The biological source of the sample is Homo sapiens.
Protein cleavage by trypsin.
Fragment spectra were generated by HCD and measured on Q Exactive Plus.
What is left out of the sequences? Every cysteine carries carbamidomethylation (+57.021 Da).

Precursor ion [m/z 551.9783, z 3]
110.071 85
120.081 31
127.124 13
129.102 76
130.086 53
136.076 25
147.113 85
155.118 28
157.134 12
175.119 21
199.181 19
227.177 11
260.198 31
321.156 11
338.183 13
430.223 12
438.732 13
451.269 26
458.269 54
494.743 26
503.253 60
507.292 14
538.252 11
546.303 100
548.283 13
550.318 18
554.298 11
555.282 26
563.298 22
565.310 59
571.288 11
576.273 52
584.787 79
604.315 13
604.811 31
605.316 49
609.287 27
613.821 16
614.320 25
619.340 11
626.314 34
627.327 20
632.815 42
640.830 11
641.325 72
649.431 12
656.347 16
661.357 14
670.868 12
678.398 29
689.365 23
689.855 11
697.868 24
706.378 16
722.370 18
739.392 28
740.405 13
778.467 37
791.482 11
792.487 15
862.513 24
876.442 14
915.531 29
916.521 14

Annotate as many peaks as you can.
110.071: imm(H), 127.124: a1, 129.102: y1-18, 130.086: y1-17, 136.076: imm(Y), 147.113: y1, 155.118: b1, 199.181: internal LL-28, 227.177: internal LL, 260.198: y2, 430.223: b8-17^2+, 438.732: b8^2+, 458.269: y7^2+, 494.743: b9-17^2+, 503.253: b9^2+, 538.252: b5-17, 546.303: precursor-17^3+, 555.282: b5, 576.273: b10-17^2+, 584.787: b10^2+, 609.287: b6-17, 626.314: b6, 632.815: b11-17^2+, 641.325: b11^2+, 649.431: y5, 689.365: b12-17^2+, 697.868: b12^2+, 706.378: y12-17^2+, 722.370: b7-17, 739.392: b7, 778.467: y6, 915.531: y7

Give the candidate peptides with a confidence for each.
- [Delta:H(2)C(2)]-KADVDAIHEYLLLK, high, 85%

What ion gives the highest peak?
mz=546.303; ion=precursor-17^3+; description=the whole peptide after loss of ammonia